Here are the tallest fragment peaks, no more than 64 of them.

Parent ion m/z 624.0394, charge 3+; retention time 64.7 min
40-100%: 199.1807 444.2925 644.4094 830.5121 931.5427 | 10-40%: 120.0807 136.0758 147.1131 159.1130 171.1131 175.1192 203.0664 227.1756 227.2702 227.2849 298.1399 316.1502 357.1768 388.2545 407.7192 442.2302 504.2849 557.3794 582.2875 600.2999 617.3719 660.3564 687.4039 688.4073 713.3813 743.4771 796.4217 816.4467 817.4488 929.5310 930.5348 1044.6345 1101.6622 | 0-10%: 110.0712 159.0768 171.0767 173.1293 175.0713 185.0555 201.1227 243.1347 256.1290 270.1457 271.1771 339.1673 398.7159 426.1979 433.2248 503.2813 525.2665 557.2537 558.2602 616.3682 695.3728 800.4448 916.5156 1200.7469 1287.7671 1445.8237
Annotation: 175.12 is y1; 444.29 is y4; 557.38 is y5; 644.41 is y6; 743.48 is y7; 830.51 is y8; 931.54 is y9; 1044.63 is y10; 1101.66 is y11; 1200.75 is y12; 1287.77 is y13; 1445.82 is y15; 227.18 is b2; 271.18 is y2-NH3; 199.18 is a2; 159.08 is internal-TG; 171.11 is internal-GL; 173.13 is internal-SL-CO; 201.12 is internal-SL; 256.13 is internal-PTG; 357.18 is internal-PTGT
Plausible peptides: {"LIPTGTSVGLTSVSLGVIR": 0.99}
Modified residues: none
Mass error: +1.5 ppm
Share of listed intensity explained: 49%
Neutral mass: 1869.096 Da
Residues whose order the peaks leave open: P3-T4, G5-T6, G16-I18
Further peaks fit a co-eluting peptide: DSILEAIDAGIK, charge 2, m/z 622.84; its peaks: 147.11 is y1; 203.07 is b2; 316.15 is b3; 388.25 is y4; 503.28 is y5; 616.37 is y6; 687.40 is y7; 816.45 is y8; 929.53 is y9

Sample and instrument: Protease for the digest: trypsin. Fragmentation was done with HCD.